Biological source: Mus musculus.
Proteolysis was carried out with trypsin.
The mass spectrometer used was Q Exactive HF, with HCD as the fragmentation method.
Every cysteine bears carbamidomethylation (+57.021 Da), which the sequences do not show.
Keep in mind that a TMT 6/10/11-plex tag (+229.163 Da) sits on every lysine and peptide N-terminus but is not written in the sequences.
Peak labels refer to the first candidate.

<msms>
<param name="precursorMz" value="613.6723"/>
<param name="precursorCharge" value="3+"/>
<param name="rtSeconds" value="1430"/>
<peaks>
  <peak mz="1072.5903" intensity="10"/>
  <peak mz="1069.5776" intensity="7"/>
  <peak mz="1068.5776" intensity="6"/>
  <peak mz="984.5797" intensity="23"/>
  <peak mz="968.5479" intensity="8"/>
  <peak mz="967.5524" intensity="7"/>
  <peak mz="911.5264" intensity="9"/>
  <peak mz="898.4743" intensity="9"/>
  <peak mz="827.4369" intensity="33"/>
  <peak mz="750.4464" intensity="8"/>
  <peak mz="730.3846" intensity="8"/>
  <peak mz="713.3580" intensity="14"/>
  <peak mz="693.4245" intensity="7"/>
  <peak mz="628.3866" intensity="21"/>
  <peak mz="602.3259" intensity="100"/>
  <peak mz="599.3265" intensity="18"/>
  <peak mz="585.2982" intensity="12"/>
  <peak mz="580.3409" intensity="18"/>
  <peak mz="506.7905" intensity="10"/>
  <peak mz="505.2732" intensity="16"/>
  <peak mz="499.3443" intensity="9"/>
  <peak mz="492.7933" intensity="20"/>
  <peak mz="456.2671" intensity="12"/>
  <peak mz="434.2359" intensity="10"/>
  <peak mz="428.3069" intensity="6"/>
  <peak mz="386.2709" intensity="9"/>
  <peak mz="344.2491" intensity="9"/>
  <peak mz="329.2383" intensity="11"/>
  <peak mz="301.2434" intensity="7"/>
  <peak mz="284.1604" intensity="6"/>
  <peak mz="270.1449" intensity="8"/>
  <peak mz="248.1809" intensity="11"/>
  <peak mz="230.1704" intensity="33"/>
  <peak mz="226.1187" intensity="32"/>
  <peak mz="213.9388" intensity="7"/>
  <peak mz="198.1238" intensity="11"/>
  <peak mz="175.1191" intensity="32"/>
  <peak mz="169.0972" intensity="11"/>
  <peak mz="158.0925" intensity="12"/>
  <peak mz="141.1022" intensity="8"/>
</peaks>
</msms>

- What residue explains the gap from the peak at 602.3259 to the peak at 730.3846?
  For a gap of 128.0587, the match is glutamine (Q), with residue mass 128.0586.

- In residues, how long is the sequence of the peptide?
  17 residues in total.

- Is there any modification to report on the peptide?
  No.

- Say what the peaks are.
  141.1022: internal PA-CO, 158.0925: y1-NH3, 169.0972: internal PA, 175.1191: y1, 198.1238: internal PQ-CO, 226.1187: internal PQ, 230.1704: cleaved tag, 270.1449: internal PAT, 386.2709: b1, 434.2359: y4, 456.2671: b8++, 505.2732: y5, 506.7905: b9++, 580.3409: b4-NH3, 585.2982: y6-NH3, 602.3259: y6, 693.4245: b5-NH3, 713.3580: y7-NH3, 730.3846: y7, 750.4464: b6-NH3, 827.4369: y8, 911.5264: b8

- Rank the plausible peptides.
  * RGPGLGSGTPQPATSAR | 99%

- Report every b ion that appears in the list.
  b1, b8 and b9.

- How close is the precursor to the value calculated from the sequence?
  The error is -0.6 ppm relative to the theoretical m/z of 613.6727.